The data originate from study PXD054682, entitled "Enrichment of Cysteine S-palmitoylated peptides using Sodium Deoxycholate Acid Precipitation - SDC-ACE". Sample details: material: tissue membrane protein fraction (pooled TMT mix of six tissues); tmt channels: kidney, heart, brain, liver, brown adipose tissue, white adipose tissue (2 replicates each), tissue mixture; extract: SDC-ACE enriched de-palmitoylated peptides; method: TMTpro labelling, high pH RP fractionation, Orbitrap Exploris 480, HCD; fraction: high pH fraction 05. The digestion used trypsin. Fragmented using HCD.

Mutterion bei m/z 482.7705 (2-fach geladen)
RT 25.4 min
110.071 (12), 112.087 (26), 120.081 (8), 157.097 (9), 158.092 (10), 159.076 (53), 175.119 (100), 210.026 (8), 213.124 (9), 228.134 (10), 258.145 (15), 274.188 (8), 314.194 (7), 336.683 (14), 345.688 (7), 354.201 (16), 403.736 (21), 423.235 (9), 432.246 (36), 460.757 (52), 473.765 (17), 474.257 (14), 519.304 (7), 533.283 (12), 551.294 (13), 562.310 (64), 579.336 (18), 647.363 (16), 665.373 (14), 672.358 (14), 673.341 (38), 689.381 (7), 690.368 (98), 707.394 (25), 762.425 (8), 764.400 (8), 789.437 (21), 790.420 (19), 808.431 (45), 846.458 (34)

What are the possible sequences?
TGVQTFRR
Chance of being right: 99%
Could also be: none close

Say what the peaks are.
112.087 imm(R-NH3)
120.081 imm(F)
157.097 int. GV
158.092 y1-NH3
159.076 b2
175.119 y1
228.134 int. VQ
258.145 b3
314.194 y2-NH3
345.688 y5-NH3^2
354.201 y5^2
403.736 y6^2
432.246 y7^2
473.765 precursor-H2O^2
474.257 precursor-NH3^2
533.283 int. QTFR
562.310 y4-NH3
579.336 y4
689.381 y5-H2O
690.368 y5-NH3
707.394 y5
762.425 a7
789.437 y6-NH3
790.420 b7
846.458 y7-NH3

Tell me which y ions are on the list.
y1, y4, y5, y6 and y7.

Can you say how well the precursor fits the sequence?
Since the calculated m/z is 482.7698, the error works out to +1.5 ppm.

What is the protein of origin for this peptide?
Coatomer subunit alpha (Copa, Q8CIE6, Mus musculus), residues 282 to 289.

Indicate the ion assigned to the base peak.
At m/z 175.119 the ion is y1, which denotes the last residue (R), charge 1+.